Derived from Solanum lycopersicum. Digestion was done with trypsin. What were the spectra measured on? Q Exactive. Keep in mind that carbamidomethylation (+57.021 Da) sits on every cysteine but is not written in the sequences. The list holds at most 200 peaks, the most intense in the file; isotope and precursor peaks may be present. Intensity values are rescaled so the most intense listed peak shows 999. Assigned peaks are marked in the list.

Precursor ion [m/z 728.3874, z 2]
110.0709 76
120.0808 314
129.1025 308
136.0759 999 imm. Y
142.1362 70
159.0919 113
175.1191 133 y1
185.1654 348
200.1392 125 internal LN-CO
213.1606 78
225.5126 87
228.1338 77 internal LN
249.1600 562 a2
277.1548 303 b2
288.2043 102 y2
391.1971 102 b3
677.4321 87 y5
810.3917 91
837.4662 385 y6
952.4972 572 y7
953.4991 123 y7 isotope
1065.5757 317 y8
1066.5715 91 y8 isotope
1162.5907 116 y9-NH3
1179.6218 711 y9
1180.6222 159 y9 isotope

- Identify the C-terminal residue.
  R, arginine.

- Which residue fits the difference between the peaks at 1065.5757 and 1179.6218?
  A residue mass of 114.0429, that of asparagine (N), matches the observed gap of 114.0461.

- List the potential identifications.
  YLNLDCYLILR
Assignment confidence: high